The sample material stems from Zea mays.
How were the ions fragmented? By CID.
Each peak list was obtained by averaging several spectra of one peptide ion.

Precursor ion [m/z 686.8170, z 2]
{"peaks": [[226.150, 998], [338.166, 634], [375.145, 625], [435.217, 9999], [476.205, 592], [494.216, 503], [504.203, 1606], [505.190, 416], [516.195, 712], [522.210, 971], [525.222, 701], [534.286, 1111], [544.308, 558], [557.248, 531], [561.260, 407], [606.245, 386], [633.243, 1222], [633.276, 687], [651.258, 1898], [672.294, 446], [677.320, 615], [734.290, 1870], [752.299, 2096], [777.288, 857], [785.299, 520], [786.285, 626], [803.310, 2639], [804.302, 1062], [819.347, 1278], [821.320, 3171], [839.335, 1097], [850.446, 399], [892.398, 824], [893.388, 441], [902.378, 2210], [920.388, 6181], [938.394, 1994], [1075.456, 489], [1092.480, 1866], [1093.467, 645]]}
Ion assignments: 338.166 [y3]; 375.145 [b4]; 435.217 [y4]; 494.216 [a5]; 504.203 [b5-H2O]; 522.210 [b5]; 534.286 [y5]; 633.243 [b6-H2O]; 651.258 [b6]; 734.290 [b7-H2O]; 752.299 [b7]; 821.320 [b8-H2O]; 839.335 [b8]; 920.388 [b9-H2O]; 938.394 [b9]; 1092.480 [b11]; 1093.467 [b11 13C]
Interpretation: TDASFETSVPGVY
Match confidence: 99%
Mods: none
Chemical formula: C61H89N13O23
Calculated monoisotopic mass: 1371.6194 Da
Backbone bonds with an ion: 8 of 12
Residues the ladder does not order: T1-S4, V12-Y13